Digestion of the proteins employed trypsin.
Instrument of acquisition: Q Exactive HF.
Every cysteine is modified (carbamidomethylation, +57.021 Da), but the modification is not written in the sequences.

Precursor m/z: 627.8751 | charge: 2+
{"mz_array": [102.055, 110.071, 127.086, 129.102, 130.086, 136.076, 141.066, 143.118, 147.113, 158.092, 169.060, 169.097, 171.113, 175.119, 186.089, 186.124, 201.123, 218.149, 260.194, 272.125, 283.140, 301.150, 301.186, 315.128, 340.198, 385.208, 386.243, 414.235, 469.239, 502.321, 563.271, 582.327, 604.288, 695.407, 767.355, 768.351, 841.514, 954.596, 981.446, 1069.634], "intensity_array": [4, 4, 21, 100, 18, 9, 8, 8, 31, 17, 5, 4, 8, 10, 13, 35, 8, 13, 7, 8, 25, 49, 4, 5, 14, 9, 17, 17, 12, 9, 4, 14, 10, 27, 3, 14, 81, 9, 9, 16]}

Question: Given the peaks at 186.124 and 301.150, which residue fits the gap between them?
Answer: Observed 115.026, residue mass 115.027, matched to aspartate (D).

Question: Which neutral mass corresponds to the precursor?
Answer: The calculation (m/z − 1.00728) × 2 returns 1253.736 Da.

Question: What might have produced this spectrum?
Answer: GKDIPNKELLK
Posterior probability: 99%
Lower-ranked matches: none

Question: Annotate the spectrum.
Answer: 102.055 immonium E, 129.102 y1-H2O, 130.086 y1-NH3, 147.113 y1, 169.097 b2-NH3, 186.124 b2, 260.194 y2, 283.140 b3-H2O, 301.150 b3, 340.198 PNK internal, 414.235 b4, 469.239 PNKE internal, 502.321 y4, 582.327 PNKEL internal, 695.407 PNKELL internal, 841.514 y7, 954.596 y8, 1069.634 y9

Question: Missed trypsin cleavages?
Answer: Missed cleavage count: 2; located after K2 and K7.

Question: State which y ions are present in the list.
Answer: y1, y2, y4, y7, y8 and y9.